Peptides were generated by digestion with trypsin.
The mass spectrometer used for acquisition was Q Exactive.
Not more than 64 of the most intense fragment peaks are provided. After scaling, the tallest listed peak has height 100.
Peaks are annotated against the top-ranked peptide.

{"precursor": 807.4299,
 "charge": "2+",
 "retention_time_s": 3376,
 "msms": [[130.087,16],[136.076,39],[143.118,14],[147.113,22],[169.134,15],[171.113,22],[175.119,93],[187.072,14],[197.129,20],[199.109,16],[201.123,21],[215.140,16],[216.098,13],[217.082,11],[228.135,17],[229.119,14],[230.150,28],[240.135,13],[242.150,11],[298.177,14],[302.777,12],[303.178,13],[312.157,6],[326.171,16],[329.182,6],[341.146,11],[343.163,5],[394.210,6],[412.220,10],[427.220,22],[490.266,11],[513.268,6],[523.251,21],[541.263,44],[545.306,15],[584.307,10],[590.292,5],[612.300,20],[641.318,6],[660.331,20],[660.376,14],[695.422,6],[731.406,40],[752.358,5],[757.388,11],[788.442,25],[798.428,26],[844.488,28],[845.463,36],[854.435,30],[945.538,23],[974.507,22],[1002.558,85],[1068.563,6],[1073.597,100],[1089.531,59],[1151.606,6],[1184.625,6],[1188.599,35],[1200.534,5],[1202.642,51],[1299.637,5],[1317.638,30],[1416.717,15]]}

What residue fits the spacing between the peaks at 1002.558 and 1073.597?
The match is alanine (A): gap 71.039, residue mass 71.037.

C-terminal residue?
Residue: arginine (R).

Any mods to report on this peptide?
Yes (cyclisation to pyroglutamate on the N-terminus).

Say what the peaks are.
| m/z | ion |
|---|---|
| 143.118 | GL-CO internal |
| 171.113 | GL internal |
| 175.119 | y_1 |
| 197.129 | TI-H2O internal |
| 201.123 | TV internal |
| 215.140 | TI internal |
| 230.150 | TK internal |
| 242.150 | IAG internal |
| 329.182 | KEA internal |
| 394.210 | b_4-H2O |
| 412.220 | b_4 |
| 490.266 | y_4 |
| 513.268 | a_5 |
| 523.251 | b_5-H2O |
| 541.263 | b_5 |
| 584.307 | a_6 |
| 612.300 | b_6 |
| 731.406 | y_7 |
| 752.358 | b_8-H2O |
| 798.428 | precursor-H2O^2 |
| 844.488 | y_8 |
| 945.538 | y_9 |
| 1002.558 | y_10 |
| 1073.597 | y_11 |
| 1184.625 | y_12-H2O |
| 1202.642 | y_12 |

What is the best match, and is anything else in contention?
#1 [Gln->pyro-Glu]-QATKEAGTIAGLTVDR [99%]